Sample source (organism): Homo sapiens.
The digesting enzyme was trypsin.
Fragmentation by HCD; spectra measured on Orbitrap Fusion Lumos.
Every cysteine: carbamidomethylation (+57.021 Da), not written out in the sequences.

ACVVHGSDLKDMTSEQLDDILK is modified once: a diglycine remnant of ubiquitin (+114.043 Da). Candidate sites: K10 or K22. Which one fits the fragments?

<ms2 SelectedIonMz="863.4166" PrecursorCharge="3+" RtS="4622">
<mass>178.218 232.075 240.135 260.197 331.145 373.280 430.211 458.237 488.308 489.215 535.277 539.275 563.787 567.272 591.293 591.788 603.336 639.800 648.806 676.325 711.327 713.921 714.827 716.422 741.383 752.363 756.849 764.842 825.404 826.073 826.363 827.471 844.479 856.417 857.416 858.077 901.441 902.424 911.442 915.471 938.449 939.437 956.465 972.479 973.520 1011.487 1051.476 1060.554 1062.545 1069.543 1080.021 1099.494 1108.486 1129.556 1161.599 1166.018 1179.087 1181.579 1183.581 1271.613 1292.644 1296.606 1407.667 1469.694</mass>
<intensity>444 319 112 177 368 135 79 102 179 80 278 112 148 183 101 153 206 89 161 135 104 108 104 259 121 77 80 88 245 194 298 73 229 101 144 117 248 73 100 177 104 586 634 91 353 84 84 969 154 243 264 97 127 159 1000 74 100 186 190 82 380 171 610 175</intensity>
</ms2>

The site is K10: ACVVHGSDLK[GG]DMTSEQLDDILK. Checked against y9 at 1060.554, y10 at 1161.599 and y12 at 1407.667: K10 fits, no fit for K22.

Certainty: secure
Assigned peaks:
  1161.599 y10
  1060.554 y9
  1407.667 y12
  939.437 b9
  1292.644 y11
  331.145 b3
  973.520 y8
  232.075 b2
  826.363 b8
  1080.021 y18++
  716.422 y6
  825.404 y13++
  844.479 y7
  603.336 y5
  1181.579 b10
  567.272 b5
  488.308 y4
  260.197 y2
  1296.606 b11
  648.806 b11++
  1129.556 y19++
  857.416 precursor-H2O+++
  373.280 y3
  1108.486 b19++
  539.275 a5
  711.327 b7
  591.293 b10++
  911.442 a9
  1179.087 y20++
  1099.494 b19-H2O++
  639.800 b11-H2O++
  764.842 b13++
  1011.487 y17++
  489.215 internal-K[GG]DM
  430.211 b4